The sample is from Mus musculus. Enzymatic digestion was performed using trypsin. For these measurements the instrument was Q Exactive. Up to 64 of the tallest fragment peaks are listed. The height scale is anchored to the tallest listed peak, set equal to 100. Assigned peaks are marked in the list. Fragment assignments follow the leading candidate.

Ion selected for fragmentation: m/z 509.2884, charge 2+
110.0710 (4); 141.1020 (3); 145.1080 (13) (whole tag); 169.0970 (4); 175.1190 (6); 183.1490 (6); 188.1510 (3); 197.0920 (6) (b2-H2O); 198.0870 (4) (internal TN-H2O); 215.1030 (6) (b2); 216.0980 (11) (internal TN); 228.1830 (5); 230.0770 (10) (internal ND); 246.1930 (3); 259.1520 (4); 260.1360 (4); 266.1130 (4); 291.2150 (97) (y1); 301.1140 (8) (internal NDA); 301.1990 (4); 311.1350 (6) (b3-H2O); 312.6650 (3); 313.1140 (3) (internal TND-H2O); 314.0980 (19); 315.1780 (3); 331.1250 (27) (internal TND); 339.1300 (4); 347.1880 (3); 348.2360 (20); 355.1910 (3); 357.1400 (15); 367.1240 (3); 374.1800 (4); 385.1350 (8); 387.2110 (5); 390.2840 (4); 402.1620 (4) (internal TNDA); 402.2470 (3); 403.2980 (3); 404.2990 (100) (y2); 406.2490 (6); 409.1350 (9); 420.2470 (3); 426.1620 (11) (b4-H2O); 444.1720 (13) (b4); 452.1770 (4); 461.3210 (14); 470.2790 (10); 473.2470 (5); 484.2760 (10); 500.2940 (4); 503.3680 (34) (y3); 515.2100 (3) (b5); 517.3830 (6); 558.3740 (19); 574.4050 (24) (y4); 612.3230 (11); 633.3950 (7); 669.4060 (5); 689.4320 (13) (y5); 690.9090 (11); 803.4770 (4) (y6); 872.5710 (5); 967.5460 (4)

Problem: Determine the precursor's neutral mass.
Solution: Evaluating 2 × (m/z − 1.00728) gives 1016.562 Da.

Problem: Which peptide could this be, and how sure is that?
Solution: [Acetyl]-ATNDAVLK[iTRAQ4plex] (confidence 99%)

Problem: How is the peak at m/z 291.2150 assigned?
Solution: The peak at m/z 291.2150 is assigned to y1, which represents the last residue (K), charge 1+.

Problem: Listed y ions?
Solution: y1, y2, y3, y4, y5 and y6.

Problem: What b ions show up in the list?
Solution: b2, b4 and b5.